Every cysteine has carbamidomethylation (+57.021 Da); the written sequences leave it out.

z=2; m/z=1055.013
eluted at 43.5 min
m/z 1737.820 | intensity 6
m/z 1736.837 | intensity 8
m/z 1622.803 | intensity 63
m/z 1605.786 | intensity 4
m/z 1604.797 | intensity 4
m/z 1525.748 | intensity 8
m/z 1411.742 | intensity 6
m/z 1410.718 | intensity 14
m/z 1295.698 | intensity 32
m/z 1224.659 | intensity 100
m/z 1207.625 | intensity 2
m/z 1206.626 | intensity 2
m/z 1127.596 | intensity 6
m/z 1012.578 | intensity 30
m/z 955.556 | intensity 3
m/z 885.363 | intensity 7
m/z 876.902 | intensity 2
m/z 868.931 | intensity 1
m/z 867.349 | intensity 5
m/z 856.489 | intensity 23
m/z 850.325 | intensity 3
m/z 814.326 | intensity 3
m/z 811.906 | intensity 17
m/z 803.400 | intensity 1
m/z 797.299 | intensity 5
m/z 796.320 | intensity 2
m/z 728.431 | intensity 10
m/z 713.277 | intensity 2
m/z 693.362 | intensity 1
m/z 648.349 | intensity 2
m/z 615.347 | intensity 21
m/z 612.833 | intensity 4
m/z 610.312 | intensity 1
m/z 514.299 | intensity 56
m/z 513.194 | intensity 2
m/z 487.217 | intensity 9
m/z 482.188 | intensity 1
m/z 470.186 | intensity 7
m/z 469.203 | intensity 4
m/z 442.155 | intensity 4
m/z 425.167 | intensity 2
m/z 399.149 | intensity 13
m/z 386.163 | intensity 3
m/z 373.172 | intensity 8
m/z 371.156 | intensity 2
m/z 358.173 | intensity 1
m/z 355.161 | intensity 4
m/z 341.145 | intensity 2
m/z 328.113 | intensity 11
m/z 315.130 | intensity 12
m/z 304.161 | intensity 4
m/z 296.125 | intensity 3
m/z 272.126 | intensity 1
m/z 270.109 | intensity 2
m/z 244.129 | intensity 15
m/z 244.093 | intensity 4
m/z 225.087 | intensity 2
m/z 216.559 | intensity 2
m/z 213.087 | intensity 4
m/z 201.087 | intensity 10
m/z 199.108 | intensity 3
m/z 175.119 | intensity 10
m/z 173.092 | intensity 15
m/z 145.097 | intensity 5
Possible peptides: {"TAAENPDDAPDGVQLTPIER": 0.99}
Chemical formula: C88H141N25O35 | Calculated monoisotopic mass: 2108.0022 Da | Explained intensity: 93% | Bonds covered: 17 of 19 | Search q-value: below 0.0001 | Protein: Type I restriction enzyme endonuclease subunit (FRAAL4994, Q0RFV5) | Protein positions: 996-1015 | Organism: Frankia alni | Observed mass: 2108.011 Da
What each peak is: y1 175.12, y2 304.16, y4 514.30, y5 615.35, y6 728.43, y7 856.49, y8 955.56, y9 1012.58, y10 1127.60, y11 1224.66, y11^2+ 612.83, y12 1295.70, y12^2+ 648.35, y13 1410.72, y14 1525.75, y15 1622.80, y15^2+ 811.91, y16 1736.84, y16^2+ 868.93, b2 173.09, b3 244.13, b4 373.17, b5 487.22, b8 814.33, b9 885.36, y11-17 1207.63, y15-18 1604.80, y15-17 1605.79, b4-18 355.16, b5-18 469.20, b5-17 470.19, b8-17 797.30, b9-18 867.35, a2 145.10, TP internal 199.11, AE internal 201.09, PD internal 213.09, EN internal 244.09, PDG internal 270.11, AAE internal 272.13, AEN internal 315.13, PDD internal 328.11, ENP internal 341.15, PDDA internal 399.15, NPDD internal 442.16

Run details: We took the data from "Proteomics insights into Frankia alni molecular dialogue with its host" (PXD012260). The biological source of the sample is Frankia alni ACN14a. Sample conditions: strain: ACN14a. Proteins were subjected to digestion with trypsin. Instrument for these spectra: Q Exactive.